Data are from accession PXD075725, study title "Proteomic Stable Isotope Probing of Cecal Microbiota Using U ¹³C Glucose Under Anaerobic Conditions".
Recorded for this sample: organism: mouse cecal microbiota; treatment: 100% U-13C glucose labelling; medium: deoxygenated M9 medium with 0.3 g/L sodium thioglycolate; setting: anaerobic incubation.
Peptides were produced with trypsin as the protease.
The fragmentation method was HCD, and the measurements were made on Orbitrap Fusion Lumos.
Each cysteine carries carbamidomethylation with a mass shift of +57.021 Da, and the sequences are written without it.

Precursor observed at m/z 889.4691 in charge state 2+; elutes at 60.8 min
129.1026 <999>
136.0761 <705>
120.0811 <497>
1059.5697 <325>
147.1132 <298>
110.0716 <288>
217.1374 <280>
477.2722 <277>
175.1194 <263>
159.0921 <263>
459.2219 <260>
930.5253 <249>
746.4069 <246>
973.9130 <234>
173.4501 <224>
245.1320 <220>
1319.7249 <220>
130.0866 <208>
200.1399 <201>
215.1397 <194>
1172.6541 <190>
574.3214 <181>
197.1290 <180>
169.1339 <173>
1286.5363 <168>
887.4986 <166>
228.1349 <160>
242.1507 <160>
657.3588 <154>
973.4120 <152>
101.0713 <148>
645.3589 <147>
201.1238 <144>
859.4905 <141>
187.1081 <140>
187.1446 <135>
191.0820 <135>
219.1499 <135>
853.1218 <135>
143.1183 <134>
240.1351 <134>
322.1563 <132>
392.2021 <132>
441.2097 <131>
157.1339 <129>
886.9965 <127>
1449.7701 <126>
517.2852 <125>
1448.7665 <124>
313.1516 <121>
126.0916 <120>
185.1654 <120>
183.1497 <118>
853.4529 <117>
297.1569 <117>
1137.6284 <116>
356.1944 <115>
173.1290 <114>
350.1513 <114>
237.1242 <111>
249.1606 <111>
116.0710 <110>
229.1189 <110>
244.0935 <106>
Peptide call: NSKEFLEALTAGAGLEK
Assignment confidence: confident
Other possibilities: n/a
Monoisotopic mass: 1776.9258 Da
Explained intensity: 37%
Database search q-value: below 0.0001
Precursor neutral mass: 1776.924 Da
Order taken from the database: N1-K3, G12-E16
Marked peaks:
120.0811 imm F
129.1026 y1-H2O
130.0866 y1-NH3
147.1132 y1
242.1507 int. AGL
313.1516 b3-NH3
441.2097 b4-H2O
459.2219 b4
574.3214 y6
645.3589 y7
746.4069 y8
859.4905 y9
930.5253 y10
1059.5697 y11
1172.6541 y12
1319.7249 y13
1448.7665 y14
1449.7701 y14+i